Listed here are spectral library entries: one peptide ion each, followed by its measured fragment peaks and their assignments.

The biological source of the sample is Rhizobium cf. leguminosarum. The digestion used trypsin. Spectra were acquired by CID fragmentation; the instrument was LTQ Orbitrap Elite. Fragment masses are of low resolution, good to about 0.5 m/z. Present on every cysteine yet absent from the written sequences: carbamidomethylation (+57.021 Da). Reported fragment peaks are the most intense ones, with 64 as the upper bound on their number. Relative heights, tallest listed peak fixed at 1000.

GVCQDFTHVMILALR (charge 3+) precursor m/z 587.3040
316.9;38,
359.1;40,
401.2;25,
407.5;35,
472.2;61,
473.2;54,
499.6;29,
508.6;43,
509.2;21,
513.1;59,
513.6;79,
514.1;29,
521.1;37,
522.6;41,
523.0;26,
525.1;27,
527.2;29,
529.0;33,
529.6;65,
534.4;19,
534.7;32,
535.2;1000 y13^3,
535.4;762,
538.7;27,
542.2;28,
550.0;25,
552.2;29,
559.3;38,
564.7;31,
568.3;68,
569.2;141,
570.2;108,
575.5;71,
575.9;38,
577.6;69,
578.1;22,
600.9;49,
601.2;41,
644.7;90 b11^2,
645.1;21,
658.3;67,
658.7;43,
687.2;35,
690.3;22,
691.7;23,
694.3;22,
701.3;25,
706.2;26,
710.2;21,
711.0;25,
713.8;51,
714.2;26,
716.5;37 y6,
722.3;168 y12^2,
722.8;111,
727.7;21,
737.1;23,
781.9;20,
793.8;29,
794.3;20,
802.3;561 y13^2,
802.8;271,
803.5;32,
813.9;23
Assignment confidence: almost certain

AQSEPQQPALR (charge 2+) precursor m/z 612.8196
199.8;104,
204.8;52,
206.8;33,
232.8;117,
251.9;27,
268.9;37,
272.0;86,
276.0;26,
286.9;44,
287.8;36,
293.9;109,
301.9;149,
320.0;69,
354.0;40,
363.0;45,
370.1;35,
381.0;458,
398.0;217 b4-18,
399.0;84,
405.1;129 y7^2,
405.5;54,
416.0;163 b4,
416.9;37 b4+i,
421.0;87,
439.0;34,
440.1;29,
449.0;177,
456.2;526 y4,
457.0;107 y4+i,
467.0;26,
504.1;60,
504.6;40,
508.6;27,
512.1;31,
513.1;51 b5,
513.5;25,
560.1;67,
569.2;110,
577.1;42,
584.2;82 y5,
585.1;31 y5+i,
590.5;31,
594.3;62,
595.2;479,
596.2;80,
603.1;36,
603.7;545 precursor-18^2,
623.1;33 b6-18,
641.1;27 b6,
712.2;33,
751.2;64 b7-18,
752.2;83 b7-17,
769.3;253 b7,
770.2;72 b7+i,
809.4;1000 y7,
810.3;365 y7+i,
938.4;98 y8,
939.4;37 y8+i,
953.4;86,
954.4;57,
1025.4;355 y9,
1026.4;130 y9+i,
1050.4;61 b10,
1051.5;28 b10+i
Assignment confidence: almost certain

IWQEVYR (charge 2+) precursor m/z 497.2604
172.9;37,
174.9;22 y1,
182.9;23,
186.8;50,
200.9;34,
272.0;106 a2,
272.9;46,
281.9;27 b2-18,
300.0;333 b2,
300.9;42,
315.0;49,
338.1;74 y2,
375.1;21,
397.0;31,
398.1;28,
418.1;41,
426.0;21,
428.0;94 b3,
429.2;22 b3+i,
430.0;50,
430.8;25,
432.1;35,
432.6;27,
437.1;54 y3,
440.5;145 y6^2,
441.0;53,
447.6;21,
449.1;26,
452.2;29,
465.6;35,
467.6;22,
469.0;33,
474.7;40,
475.0;29,
479.1;63,
479.5;22,
480.0;93,
481.7;23,
482.0;22,
488.2;273 precursor-18^2,
489.1;55,
523.2;23,
531.2;27,
557.1;44 b4,
566.2;289 y4,
567.1;54 y4+i,
587.6;47,
588.2;42,
617.8;29,
644.2;97,
644.6;89,
645.7;21,
656.3;26 b5,
677.2;36 y5-17,
680.1;46,
694.2;1000 y5,
695.2;230 y5+i,
751.3;36,
782.3;41,
784.2;44,
793.3;71,
819.4;32 b6,
880.3;73 y6,
881.4;29 y6+i
Assignment confidence: almost certain